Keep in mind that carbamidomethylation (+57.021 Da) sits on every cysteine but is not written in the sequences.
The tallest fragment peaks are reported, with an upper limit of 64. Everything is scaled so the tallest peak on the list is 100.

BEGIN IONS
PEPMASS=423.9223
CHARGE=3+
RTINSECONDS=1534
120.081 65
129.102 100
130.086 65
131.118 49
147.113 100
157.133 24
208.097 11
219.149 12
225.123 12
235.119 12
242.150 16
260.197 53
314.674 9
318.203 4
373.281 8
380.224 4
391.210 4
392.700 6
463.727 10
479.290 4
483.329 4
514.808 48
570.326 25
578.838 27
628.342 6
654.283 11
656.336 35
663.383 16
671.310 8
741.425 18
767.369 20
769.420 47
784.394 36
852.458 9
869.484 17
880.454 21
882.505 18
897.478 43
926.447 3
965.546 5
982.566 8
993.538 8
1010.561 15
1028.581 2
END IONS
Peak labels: 147.113 is y1 +K | 260.197 is y2 +L | 373.281 is y3 +I | 479.290 is y8++ | 514.808 is y9++ +A | 578.838 is y10++ +Q | 242.150 is b2 +LQ | 784.394 is b7 | 392.700 is b7++ | 897.478 is b8 +L | 1010.561 is b9 +I | 129.102 is y1-H2O | 130.086 is y1-NH3 | 570.326 is y10-NH3++ | 225.123 is b2-NH3 | 767.369 is b7-NH3 | 880.454 is b8-NH3 | 993.538 is b9-NH3 | 869.484 is a8 | 982.566 is a9
Best hit: LQAERDALILK
Match probability: 99%
Modified residues: none; Elemental formula: C56H100N16O17; Theoretical neutral mass: 1268.7452 Da; Share of listed intensity explained: 62%; Bonds covered: 7 of 10; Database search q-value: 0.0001; Source protein: Rho GTPase-activating protein 35 (ARHGAP35, Q9NRY4); Residues: 536-546; Species: Homo sapiens

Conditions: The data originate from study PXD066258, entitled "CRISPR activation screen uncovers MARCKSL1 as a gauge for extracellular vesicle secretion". The material is from Homo sapiens. The proteins underwent trypsin digestion. MS2 fragmentation method: HCD.